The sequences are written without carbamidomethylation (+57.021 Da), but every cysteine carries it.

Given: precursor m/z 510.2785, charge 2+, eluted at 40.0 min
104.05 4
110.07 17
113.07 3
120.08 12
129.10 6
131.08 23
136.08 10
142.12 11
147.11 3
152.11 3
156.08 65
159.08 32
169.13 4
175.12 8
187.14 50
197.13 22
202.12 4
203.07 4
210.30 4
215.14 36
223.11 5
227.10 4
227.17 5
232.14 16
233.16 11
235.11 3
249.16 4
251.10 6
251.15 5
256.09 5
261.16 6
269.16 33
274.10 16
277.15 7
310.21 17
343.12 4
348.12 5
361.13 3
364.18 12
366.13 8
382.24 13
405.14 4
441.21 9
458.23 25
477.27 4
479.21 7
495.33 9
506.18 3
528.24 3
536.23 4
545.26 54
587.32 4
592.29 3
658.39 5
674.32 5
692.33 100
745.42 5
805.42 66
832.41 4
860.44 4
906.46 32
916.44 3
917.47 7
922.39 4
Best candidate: ITIFSPEGR
Est. probability: 0.99
Other contenders: none close
Mods: none
Calculated mass: 1018.5447 Da
Precursor mass error: -2.3 ppm
Matched intensity: 55%
Cleavages seen: 7 of 8
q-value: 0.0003
Neutral mass: 1018.542 Da
Specificity: one end was not made by the enzyme
Stretches of unproven order: P6-E7
Interpreted peaks:
m/z 692.33: y6
m/z 805.42: y7
m/z 545.26: y5
m/z 187.14: a2
m/z 215.14: b2
m/z 906.46: y8
m/z 458.23: y4
m/z 197.13: b2-18
m/z 310.21: b3-18
m/z 232.14: y2
m/z 120.08: imm F
m/z 233.16: internal IF-28
m/z 441.21: y4-17
m/z 175.12: y1
m/z 261.16: internal IF
m/z 674.32: y6-18
m/z 227.10: internal PE
m/z 528.24: y5-17
m/z 235.11: internal FS

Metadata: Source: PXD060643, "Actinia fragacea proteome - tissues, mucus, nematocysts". The sample was obtained from Actinia fragacea. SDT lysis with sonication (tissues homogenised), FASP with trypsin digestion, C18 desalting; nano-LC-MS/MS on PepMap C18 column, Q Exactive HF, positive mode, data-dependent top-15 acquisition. Conditions of this sample: extract: SDT buffer protein extract, trypsin digest. Peptides were generated by digestion with trypsin. Peptides were fragmented with HCD and the spectra were recorded on Q Exactive HF.